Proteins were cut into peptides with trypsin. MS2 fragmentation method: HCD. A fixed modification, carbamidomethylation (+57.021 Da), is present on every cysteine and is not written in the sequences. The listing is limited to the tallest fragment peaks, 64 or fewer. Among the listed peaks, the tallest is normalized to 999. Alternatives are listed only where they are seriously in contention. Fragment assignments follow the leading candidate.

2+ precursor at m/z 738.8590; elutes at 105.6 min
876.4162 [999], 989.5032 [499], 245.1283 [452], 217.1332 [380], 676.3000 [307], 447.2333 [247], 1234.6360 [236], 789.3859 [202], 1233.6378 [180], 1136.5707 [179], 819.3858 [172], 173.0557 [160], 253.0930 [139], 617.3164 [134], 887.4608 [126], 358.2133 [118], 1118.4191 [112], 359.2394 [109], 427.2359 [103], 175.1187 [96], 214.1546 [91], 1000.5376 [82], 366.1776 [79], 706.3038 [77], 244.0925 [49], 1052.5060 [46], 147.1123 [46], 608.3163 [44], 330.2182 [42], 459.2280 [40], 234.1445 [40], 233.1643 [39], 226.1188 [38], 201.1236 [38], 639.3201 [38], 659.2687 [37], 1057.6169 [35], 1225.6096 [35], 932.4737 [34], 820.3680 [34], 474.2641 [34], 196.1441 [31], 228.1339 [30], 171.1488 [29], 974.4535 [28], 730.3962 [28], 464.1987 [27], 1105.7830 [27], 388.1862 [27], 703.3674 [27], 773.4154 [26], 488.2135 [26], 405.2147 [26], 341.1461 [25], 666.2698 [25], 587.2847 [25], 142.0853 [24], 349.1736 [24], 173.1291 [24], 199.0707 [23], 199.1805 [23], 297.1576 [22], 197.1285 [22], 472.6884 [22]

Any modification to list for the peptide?
Yes. To report: deamidation on N1.

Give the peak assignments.
175.1187 is y1+ +R | 447.2333 is y5+ | 676.3000 is y7+ +ND | 789.3859 is y8+ +I | 876.4162 is y9+ +S | 989.5032 is y10+ +I | 1136.5707 is y11+ +F | 1233.6378 is y12+ +P | 617.3164 is y12++ | 173.0557 is b2+ +N[+0.9840]G | 244.0925 is b3+ +A | 341.1461 is b4+ +P | 488.2135 is b5+ +F | 659.2687 is y7-NH3+ | 608.3163 is y12-H2O++ | 173.1291 is int(IS-CO) | 201.1236 is int(IS) | 217.1332 is int(PF-CO) | 226.1188 is int(GAP) | 228.1339 is int(IN) | 245.1283 is int(PF) | 358.2133 is int(PFI) | 1234.6360 is y12+ iso1

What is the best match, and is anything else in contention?
- N[+0.9840]GAPFISINDSGGAR (near certain, 98%)

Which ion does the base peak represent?
That peak, m/z 876.4162, is y9+: the last 9 residues (SINDSGGAR), charge 1+.

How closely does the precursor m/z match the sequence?
The expected m/z is 738.8575, making the error +2.0 ppm.

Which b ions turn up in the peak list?
b2, b3, b4 and b5.

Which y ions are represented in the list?
y1, y5, y7, y8, y9, y10, y11 and y12.